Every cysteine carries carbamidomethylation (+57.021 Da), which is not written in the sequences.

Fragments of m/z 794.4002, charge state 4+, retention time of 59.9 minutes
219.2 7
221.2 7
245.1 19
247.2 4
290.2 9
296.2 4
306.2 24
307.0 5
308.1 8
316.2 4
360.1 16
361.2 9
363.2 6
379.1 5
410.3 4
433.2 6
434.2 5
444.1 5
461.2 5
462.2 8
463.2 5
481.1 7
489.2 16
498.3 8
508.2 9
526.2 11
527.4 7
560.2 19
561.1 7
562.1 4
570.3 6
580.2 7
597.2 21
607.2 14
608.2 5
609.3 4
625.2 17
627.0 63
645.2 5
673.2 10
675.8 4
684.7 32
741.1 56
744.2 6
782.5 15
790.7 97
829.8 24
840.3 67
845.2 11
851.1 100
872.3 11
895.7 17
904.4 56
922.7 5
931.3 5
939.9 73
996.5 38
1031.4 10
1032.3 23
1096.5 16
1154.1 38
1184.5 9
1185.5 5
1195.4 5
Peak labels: y22+++ (851.1), y13++ (790.7), y16++ (939.9), y14++ (840.3), y16+++ or y10++ (627.0), y12++ (741.1), b17++ or y15++ (904.4), y17++ (996.5), y11++ or b13++ (684.7), y2 (306.2), y15-H2O+++ or a6 (597.2), b6 (625.2), y19++ or b10-NH3 (1096.5), y6 (782.5), b6-H2O (607.2), b5 (526.2), y18++ (1031.4), b3-H2O (290.2), b11 (1184.5), b5-H2O (508.2), a5 (498.3), b3 (308.1), b2 (221.2), y9++ (570.3), b4 (379.1), b6-H2O M+1 (608.2), b11 M+1 (1185.5)
Hits: {"YGSAFVPM[Oxidation]DEALAQVVIDLSNRPHLEMR": 0.99}
Formula: C139H220N38O43S2 | Error: +2.5 ppm | Bond coverage: 14 of 27 | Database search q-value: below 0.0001 | From protein: Imidazoleglycerol-phosphate dehydratase (hisB, O34683) | Location: 91-118 | Taxon: Bacillus subtilis | Observed mass: 3173.572 Da | Stretches of unproven order: Y1-G2, P7-E10, A13-Q14, I17-L19, S20-R22, P23-E26, M27-R28

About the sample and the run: The biological material was derived from Bacillus subtilis subsp. subtilis NCIB 3610 = ATCC 6051 = DSM 10. Conditions of this sample: strain: NCIB 3610; material: pellicle biofilm cells; time: 32 h. The proteins had been digested by trypsin. Fragmentation was carried out by HCD. Fragment m/z values are accurate only to about 0.5.